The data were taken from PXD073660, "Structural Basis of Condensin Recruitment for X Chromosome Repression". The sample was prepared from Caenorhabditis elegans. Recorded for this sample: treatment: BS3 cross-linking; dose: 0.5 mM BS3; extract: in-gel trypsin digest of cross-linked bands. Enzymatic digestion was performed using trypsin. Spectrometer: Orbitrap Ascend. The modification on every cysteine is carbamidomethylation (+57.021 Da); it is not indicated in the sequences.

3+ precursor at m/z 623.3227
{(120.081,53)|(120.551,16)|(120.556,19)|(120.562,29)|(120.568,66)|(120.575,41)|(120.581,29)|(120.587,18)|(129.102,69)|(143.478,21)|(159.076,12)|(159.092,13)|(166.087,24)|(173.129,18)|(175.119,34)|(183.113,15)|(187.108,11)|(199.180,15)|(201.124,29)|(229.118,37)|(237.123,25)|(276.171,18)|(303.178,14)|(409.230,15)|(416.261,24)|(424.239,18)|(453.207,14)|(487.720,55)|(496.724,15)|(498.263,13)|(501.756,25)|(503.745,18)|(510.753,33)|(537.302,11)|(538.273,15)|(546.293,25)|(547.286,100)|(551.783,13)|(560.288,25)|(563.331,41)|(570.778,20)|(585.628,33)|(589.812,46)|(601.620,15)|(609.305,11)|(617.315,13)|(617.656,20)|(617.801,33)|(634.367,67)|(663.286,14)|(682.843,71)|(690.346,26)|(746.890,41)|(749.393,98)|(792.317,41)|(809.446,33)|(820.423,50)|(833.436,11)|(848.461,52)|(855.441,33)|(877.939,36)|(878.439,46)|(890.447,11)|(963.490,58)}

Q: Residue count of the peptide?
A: 16 amino acid residues.

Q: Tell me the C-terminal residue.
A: R, that is, arginine.

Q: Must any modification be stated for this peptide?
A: Yes, it is modified: deamidation on N6.

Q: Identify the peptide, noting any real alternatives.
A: IDFKAN(deam)SKDVDAFLQR
How sure: confident, 98%

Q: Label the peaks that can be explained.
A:
y1 +R 175.119
y2 +Q 303.178
y3 +L 416.261
y4 +F 563.331
y5 +A 634.367
y6 +D 749.393
y7 +V 848.461
y8 +D 963.490
y9^2 +K 546.293
y10^2 +S 589.812
y12^2 +AN(deam) 682.843
y13^2 +K 746.890
y13^3 498.263
y14^2 +F 820.423
y14^3 547.286
y15^2 +D 877.939
y15^3 585.628
b2 +ID 229.118
b6 690.346
b9^2 +SKD 510.753
b10^2 +V 560.288
b11^2 +D 617.801
a2 201.124
parent-18^3 617.315
internal FK 276.171
imm(F) 120.081
y15^2 iso1 878.439